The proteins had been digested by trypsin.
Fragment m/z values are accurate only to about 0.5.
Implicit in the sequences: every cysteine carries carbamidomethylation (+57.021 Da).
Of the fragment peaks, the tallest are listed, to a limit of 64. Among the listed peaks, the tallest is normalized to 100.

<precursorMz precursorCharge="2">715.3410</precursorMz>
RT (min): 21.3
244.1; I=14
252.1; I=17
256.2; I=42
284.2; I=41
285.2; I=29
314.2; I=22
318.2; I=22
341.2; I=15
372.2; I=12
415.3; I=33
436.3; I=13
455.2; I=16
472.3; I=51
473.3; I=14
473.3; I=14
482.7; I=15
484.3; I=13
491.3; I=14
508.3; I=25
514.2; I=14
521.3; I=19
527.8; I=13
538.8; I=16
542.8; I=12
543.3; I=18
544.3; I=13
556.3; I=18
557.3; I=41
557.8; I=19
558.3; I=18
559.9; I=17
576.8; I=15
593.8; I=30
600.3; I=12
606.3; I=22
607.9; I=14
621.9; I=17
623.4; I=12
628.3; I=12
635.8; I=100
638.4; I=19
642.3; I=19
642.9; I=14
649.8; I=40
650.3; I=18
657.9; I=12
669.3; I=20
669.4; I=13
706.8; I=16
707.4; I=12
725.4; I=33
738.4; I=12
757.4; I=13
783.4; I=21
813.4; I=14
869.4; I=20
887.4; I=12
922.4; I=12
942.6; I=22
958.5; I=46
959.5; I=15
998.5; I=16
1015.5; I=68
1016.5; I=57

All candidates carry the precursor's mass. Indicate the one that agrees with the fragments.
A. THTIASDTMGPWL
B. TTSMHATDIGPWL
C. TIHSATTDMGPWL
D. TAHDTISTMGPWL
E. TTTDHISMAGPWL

E fits best.

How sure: 99%
Fragment ions:
- 318.2: y2+
- 415.3: y3+
- 472.3: y4+
- 473.3: y4+ iso1
- 543.3: y5+
- 556.3: b5+
- 649.8: b12++
- 669.3: b6+
- 738.4: b7-H2O+
- 869.4: b8-H2O+
- 887.4: b8+
- 958.5: b9+
- 959.5: b9+ iso1
- 1015.5: b10+